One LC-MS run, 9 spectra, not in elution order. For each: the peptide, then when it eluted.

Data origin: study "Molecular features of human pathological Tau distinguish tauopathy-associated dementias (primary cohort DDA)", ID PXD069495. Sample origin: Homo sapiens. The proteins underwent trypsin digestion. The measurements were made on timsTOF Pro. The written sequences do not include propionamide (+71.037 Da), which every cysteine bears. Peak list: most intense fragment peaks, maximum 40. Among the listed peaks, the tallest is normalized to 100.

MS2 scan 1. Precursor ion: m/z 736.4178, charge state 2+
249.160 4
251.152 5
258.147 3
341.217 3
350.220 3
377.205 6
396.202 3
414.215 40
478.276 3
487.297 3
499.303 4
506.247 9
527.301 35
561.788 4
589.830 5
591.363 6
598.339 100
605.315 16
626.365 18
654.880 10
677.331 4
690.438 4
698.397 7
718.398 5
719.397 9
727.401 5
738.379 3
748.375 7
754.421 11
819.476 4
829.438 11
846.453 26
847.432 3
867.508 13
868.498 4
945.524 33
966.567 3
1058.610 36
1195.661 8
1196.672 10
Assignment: YIHLVQIVETEK (very strong)
Interpreted peaks: 249.160: a(2) | 251.152: int IH | 258.147: y(2)-H2O | 341.217: int LVQ | 350.220: int HLV | 377.205: y(3) | 396.202: b(3)-H2O | 414.215: b(3) | 478.276: int HLVQ | 499.303: a(4) | 506.247: y(4) | 527.301: b(4) | 589.830: b(10)-H2O(2+) | 598.339: y(10)(2+) | 605.315: y(5) | 626.365: b(5) | 654.880: y(11)(2+) | 718.398: y(6) | 727.401: precursor-H2O(2+) | 754.421: b(6) | 829.438: y(7)-NH3 | 846.453: y(7) | 867.508: b(7) | 945.524: y(8) | 966.567: b(8) | 1058.610: y(9) | 1195.661: y(10) | 1196.672: b(10)
RT: 55.5 min

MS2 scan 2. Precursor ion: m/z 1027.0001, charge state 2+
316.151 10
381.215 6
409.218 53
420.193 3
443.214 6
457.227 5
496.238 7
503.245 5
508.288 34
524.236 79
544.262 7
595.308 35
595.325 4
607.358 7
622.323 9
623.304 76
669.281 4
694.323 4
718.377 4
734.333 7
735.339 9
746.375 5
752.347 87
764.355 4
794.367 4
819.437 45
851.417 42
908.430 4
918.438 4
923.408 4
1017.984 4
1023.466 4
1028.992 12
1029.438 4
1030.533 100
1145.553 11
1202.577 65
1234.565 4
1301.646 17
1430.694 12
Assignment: (pyro)-QPSLDVEVGDPNPDVVSFR (very strong)
Interpreted peaks: 316.151: int SLD | 409.218: y(3) | 443.214: int DVEV | 457.227: int LDVE | 496.238: a(5) | 508.288: y(4) | 524.236: b(5) | 595.308: a(6) | 607.358: y(5) | 622.323: int PNPDVV | 623.304: b(6) | 734.333: b(7)-H2O | 752.347: b(7) | 819.437: y(7) | 851.417: b(8) | 908.430: b(9) | 1017.984: precursor-H2O(2+) | 1023.466: b(10) | 1030.533: y(9) | 1145.553: y(10) | 1202.577: y(11) | 1234.565: b(12) | 1301.646: y(12) | 1430.694: y(13)
RT: 88.5 min

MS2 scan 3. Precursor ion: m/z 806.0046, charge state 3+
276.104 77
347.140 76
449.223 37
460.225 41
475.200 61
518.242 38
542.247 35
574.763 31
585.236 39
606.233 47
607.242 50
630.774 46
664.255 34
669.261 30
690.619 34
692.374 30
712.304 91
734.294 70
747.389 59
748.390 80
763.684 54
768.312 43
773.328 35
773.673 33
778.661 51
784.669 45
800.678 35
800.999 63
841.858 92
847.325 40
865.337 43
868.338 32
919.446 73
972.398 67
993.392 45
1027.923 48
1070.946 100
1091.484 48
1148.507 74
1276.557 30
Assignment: M(ox)QAQMQMQM(ox)QGGDGDGGALGHHV (very strong)
Interpreted peaks: 276.104: b(2) | 347.140: b(3) | 449.223: y(4) | 460.225: y(10)(2+) | 475.200: b(4) | 574.763: y(13)(2+) | 606.233: b(5) | 690.619: y(20)(3+) | 712.304: y(15)(2+) | 734.294: b(6) | 747.389: y(8) | 784.669: precursor-CH4SO(3+) | 841.858: y(17)(2+) | 847.325: b(7)-H2O | 865.337: b(7) | 919.446: y(10) | 993.392: b(8) | 1070.946: y(21)(2+) | 1091.484: y(12) | 1148.507: y(13) | 1276.557: y(14)
RT: 34.1 min

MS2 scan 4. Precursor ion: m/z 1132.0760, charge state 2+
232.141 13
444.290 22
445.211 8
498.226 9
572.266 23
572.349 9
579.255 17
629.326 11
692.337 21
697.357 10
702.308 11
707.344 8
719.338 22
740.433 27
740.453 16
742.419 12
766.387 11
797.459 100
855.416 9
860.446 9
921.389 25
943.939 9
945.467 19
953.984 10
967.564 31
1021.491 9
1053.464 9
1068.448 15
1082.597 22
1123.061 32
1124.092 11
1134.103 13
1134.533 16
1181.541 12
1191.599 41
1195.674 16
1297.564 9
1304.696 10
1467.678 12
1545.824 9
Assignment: LGADSQFSDFLDGLGPAQLVGR (very strong)
Interpreted peaks: 232.141: y(2) | 444.290: y(4) | 572.266: b(6) | 572.349: y(5) | 702.308: b(7)-NH3 | 719.338: b(7) | 740.433: y(7) | 797.459: y(8) | 921.389: b(9) | 945.467: y(18)-NH3(2+) | 953.984: y(18)(2+) | 967.564: y(10) | 1068.448: b(10) | 1082.597: y(11) | 1123.061: precursor-H2O(2+) | 1181.541: b(11) | 1195.674: y(12)
RT: 98.1 min

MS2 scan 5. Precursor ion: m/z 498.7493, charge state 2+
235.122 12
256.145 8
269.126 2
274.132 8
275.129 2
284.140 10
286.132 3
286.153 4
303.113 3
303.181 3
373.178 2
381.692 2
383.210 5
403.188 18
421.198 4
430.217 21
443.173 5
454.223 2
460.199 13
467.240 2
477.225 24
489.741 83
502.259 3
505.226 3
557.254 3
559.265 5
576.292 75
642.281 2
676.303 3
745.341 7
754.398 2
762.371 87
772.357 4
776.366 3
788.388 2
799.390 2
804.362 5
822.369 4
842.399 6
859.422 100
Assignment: HPWVCQR (very strong)
Interpreted peaks: 235.122: b(2) | 256.145: int PW-CO | 284.140: int PW | 286.153: y(2)-NH3 | 303.113: int CQ | 303.181: y(2) | 373.178: y(5)-NH3(2+) | 381.692: y(5)(2+) | 383.210: int PWV | 403.188: b(3)-H2O | 421.198: b(3) | 430.217: y(6)(2+) | 460.199: y(3)-NH3 | 477.225: y(3) | 489.741: precursor-H2O(2+) | 502.259: b(4)-H2O | 557.254: int PWVC | 559.265: y(4)-NH3 | 576.292: y(4) | 676.303: b(5)-H2O | 745.341: y(5)-NH3 | 762.371: y(5) | 804.362: b(6)-H2O | 822.369: b(6) | 842.399: y(6)-NH3 | 859.422: y(6)
RT: 11.1 min

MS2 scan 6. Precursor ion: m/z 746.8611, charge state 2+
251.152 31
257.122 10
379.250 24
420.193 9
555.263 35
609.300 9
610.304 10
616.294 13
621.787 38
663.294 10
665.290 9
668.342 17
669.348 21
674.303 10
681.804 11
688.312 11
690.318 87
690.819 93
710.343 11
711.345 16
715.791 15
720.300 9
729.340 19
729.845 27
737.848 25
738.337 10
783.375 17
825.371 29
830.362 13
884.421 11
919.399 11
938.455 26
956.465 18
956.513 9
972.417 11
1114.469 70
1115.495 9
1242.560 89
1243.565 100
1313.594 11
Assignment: LHKDDTDICFSK (very strong)
Interpreted peaks: 251.152: b(2) | 379.250: b(3) | 555.263: y(4) | 609.300: b(5) | 621.787: y(10)(2+) | 665.290: b(11)-NH3(2+) | 668.342: y(5) | 681.804: y(11)-NH3(2+) | 690.318: y(11)(2+) | 690.819: y(11)(2+)+i | 710.343: b(6) | 737.848: precursor-H2O(2+) | 738.337: precursor-NH3(2+) | 783.375: y(6) | 825.371: b(7) | 884.421: y(7) | 938.455: b(8) | 1114.469: y(9) | 1242.560: y(10) | 1243.565: y(10)+i
RT: 22.4 min

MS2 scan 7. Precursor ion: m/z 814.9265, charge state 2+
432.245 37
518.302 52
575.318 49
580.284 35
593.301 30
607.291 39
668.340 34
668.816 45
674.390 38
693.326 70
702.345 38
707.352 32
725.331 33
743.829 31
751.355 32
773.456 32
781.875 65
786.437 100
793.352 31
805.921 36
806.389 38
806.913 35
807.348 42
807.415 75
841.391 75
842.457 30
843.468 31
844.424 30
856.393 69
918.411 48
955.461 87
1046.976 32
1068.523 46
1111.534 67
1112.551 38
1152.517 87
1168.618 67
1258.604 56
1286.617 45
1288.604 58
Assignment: KIEFGVVYSCVEGK (very strong)
Interpreted peaks: 432.245: y(4) | 518.302: b(4) | 575.318: b(5) | 674.390: b(6) | 693.326: y(6) | 773.456: b(7) | 805.921: precursor-H2O(2+) | 856.393: y(7) | 955.461: y(8) | 1111.534: y(10) | 1258.604: y(11)
RT: 56.3 min

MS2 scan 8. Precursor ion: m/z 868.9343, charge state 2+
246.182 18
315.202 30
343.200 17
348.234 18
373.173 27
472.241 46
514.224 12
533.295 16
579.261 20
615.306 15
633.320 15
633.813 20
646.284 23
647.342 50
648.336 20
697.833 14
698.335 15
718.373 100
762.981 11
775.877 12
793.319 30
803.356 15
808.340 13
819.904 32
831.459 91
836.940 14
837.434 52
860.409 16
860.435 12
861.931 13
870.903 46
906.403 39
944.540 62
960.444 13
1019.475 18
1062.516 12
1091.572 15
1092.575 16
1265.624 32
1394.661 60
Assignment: VSGVECM(ox)IIANDATVK (very strong)
Interpreted peaks: 246.182: y(2) | 315.202: a(4) | 343.200: b(4) | 373.173: int SGVE | 472.241: b(5) | 533.295: y(5) | 633.320: y(11)(2+) | 646.284: b(6) | 647.342: y(6) | 697.833: y(12)(2+) | 698.335: y(12)(2+)+i | 718.373: y(7) | 775.877: y(14)(2+) | 793.319: b(7) | 831.459: y(8) | 860.409: precursor-NH3(2+) | 906.403: b(8) | 944.540: y(9) | 1019.475: b(9) | 1091.572: y(10) | 1092.575: y(10)+i | 1265.624: y(11) | 1394.661: y(12)
RT: 50.5 min

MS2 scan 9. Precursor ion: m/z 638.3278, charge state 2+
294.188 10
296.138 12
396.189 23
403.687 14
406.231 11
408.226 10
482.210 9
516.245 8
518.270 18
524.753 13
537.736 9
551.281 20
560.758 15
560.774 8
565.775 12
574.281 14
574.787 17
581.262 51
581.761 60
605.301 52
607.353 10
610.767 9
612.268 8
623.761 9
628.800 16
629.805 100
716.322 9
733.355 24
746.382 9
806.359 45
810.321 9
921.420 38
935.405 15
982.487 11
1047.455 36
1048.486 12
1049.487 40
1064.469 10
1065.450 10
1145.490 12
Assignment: KVIEHCSNFK (very strong)
Interpreted peaks: 403.687: y(6)(2+) | 408.226: y(3) | 524.753: y(8)(2+) | 565.775: y(9)-NH3(2+) | 574.281: y(9)(2+) | 574.787: y(9)(2+)+i | 607.353: b(5) | 629.805: precursor-NH3(2+) | 806.359: y(6) | 935.405: y(7) | 982.487: b(8) | 1048.486: y(8)
Apparently also in the isolation window: QVQGMQSSQQR/2 at m/z 638.81, with 518.270: y(4) | 605.301: y(5) | 733.355: y(6) | 921.420: y(8) | 1049.487: y(9)
RT: 0.9 min